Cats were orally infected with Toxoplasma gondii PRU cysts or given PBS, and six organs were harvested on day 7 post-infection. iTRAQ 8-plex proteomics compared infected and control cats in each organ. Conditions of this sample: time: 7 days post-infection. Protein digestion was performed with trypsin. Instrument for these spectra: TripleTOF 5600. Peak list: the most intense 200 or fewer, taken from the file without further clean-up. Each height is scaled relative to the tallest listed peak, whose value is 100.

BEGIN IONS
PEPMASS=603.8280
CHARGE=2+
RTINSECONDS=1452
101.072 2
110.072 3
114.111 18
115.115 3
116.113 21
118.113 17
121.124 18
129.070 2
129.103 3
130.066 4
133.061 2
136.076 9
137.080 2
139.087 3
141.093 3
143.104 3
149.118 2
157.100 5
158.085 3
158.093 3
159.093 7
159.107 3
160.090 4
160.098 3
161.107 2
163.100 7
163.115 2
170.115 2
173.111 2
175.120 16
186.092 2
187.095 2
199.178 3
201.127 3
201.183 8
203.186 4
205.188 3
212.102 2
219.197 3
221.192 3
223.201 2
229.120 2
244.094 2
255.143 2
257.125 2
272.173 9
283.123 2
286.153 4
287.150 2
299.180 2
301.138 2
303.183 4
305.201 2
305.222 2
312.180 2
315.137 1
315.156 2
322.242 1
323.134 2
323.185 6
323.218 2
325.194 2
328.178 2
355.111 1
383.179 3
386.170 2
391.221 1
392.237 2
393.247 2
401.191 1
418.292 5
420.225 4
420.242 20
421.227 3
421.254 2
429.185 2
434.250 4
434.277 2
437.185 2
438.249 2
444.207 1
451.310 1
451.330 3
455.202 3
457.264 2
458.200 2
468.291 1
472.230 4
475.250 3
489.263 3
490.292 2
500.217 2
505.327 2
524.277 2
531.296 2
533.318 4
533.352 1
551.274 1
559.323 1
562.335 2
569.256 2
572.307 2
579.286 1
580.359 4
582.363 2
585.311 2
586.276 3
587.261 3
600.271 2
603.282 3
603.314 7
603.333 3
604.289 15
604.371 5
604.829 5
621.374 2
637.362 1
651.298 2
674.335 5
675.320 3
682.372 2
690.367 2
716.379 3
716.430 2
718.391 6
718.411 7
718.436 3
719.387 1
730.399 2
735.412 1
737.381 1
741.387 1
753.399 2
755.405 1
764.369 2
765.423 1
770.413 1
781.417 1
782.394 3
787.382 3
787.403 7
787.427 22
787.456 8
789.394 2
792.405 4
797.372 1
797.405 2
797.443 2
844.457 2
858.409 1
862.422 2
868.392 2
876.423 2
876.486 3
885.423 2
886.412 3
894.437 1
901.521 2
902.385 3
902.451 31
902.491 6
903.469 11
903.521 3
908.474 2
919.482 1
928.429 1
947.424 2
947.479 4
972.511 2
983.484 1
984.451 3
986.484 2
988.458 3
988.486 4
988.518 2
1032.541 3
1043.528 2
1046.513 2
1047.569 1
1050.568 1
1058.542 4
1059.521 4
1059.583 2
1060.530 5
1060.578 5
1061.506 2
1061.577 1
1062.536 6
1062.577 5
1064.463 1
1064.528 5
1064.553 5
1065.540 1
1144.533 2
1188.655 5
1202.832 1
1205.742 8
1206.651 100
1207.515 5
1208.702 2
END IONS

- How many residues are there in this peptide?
  The peptide is 7 residues long.

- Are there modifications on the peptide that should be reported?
  Yes, modified as follows: an iTRAQ 8-plex tag on the N-terminus.

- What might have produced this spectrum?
  [+304.2054]-DIANWQR
Est. probability: 0.95

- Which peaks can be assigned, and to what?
  y1 at 175.120, y2 at 303.183, y3 at 489.263, y5 at 674.335, y6 at 787.427, b1 at 420.242, b2 at 533.318, b4 at 718.411, b6 at 1032.541, y1-17 at 158.093, y2-17 at 286.153, y3-17 at 472.230, y4-17 at 586.276, y6-17 at 770.413, a2 at 505.327, Q immonium at 101.072, W immonium at 159.093, reporter at 114.111, reporter at 115.115, reporter at 116.113, reporter at 118.113

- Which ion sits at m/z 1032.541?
  Peak at m/z 1032.541, assigned b6: the first 6 residues (DIANWQ), charge 1+.

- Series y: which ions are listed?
  y1, y2, y3, y5 and y6.

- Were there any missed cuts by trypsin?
  It has none.

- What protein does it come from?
  Pre-mRNA-processing factor 6 (PRPF6, A0ABI7WRU4), residues 942 to 948.